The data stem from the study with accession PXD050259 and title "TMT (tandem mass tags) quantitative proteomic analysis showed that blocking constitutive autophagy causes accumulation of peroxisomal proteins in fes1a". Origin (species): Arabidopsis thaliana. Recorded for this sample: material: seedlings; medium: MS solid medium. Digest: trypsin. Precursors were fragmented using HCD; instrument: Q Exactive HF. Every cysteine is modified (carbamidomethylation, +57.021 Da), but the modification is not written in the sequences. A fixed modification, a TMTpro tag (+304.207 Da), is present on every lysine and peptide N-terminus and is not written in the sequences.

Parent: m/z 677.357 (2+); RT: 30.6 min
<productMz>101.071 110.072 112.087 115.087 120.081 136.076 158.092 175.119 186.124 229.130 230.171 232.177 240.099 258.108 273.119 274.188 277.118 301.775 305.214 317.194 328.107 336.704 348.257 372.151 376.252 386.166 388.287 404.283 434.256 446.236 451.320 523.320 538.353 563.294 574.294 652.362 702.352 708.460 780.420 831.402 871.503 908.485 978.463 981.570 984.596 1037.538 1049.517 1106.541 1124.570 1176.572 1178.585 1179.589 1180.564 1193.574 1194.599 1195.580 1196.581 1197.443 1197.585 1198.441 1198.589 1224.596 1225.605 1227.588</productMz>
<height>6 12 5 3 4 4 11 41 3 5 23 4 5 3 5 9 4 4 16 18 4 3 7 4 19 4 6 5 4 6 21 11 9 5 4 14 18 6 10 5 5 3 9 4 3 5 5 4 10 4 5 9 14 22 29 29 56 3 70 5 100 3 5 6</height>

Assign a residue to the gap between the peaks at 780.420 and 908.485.
For a gap of 128.065, the match is glutamine (Q), with residue mass 128.059.

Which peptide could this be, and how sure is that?
AFEQQEAAR
Confidence: 99%

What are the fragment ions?
y1 (175.119), y3 (317.194), y4 (446.236), y5 (574.294), y6 (702.352), y7 (831.402), y8 (978.463), b1 (376.252), b2 (523.320), b3 (652.362), b4 (780.420), b5 (908.485), b8 (1179.589), y1-17 (158.092), y2-17 (229.130), a1 (348.257), int. EQQ (386.166), Q immonium (101.071), R-17 immonium (112.087), F immonium (120.081), whole tag (305.214)

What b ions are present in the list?
b1, b2, b3, b4, b5 and b8.

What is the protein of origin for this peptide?
Protein REDUCED CHLOROPLAST COVERAGE 1 (REC1, F4HS99), residues 1103 to 1111 (not unique: other genes encoding it, 4).

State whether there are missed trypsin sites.
No missed cleavages.

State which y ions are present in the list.
y1, y3, y4, y5, y6, y7 and y8.